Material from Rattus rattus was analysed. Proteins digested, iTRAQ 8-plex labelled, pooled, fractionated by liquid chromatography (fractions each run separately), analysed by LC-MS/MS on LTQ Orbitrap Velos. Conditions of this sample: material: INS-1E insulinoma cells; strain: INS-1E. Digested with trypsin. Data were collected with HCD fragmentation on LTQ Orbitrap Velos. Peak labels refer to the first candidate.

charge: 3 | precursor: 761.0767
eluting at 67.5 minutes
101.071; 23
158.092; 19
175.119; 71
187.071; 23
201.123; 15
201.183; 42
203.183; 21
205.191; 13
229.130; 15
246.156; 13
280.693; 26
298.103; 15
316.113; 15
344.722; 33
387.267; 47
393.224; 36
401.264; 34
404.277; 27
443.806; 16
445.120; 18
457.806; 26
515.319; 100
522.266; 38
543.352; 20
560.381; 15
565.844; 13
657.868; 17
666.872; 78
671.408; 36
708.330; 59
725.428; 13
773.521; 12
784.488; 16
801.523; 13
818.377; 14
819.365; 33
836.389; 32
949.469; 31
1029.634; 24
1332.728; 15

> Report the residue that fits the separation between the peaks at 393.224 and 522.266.
Observed 129.042, residue mass 129.043, matched to glutamate (E).

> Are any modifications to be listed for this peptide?
Yes, record an iTRAQ 8-plex tag on the N-terminus.

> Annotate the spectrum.
imm. Q = 101.071; y1-NH3 = 158.092; y1 = 175.119; GE internal = 187.071; y2-NH3 = 229.130; y2 = 246.156; b2++ = 280.693; GEE-H2O internal = 298.103; GEE internal = 316.113; b3++ = 344.722; y3 = 393.224; b4++ = 401.264; b1 = 404.277; b5++ = 457.806; b6++ = 515.319; y4 = 522.266; b2-NH3 = 543.352; b2 = 560.381; b7++ = 565.844; b9-H2O++ = 657.868; b9++ = 666.872; b3-NH3 = 671.408; y6 = 708.330; a4 = 773.521; b4-NH3 = 784.488; b4 = 801.523; y7-H2O = 818.377; y7-NH3 = 819.365; y7 = 836.389; y8 = 949.469; b6 = 1029.634; b9 = 1332.728

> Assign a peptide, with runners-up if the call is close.
[iTRAQ8plex]-VRQLLDTSDIQGEEFAR [almost certain]

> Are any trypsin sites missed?
The missed-cleavage count is 1, with no cut after R2.

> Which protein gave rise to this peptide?
Receptor-interacting serine/threonine-protein kinase 2 (Ripk2, A6IIB5, Rattus norvegicus), residues 486 to 502.

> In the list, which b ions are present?
b1, b2, b3, b4, b5, b6, b7 and b9.

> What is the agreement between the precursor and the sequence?
Error +2.9 ppm vs. calculated m/z 761.0745.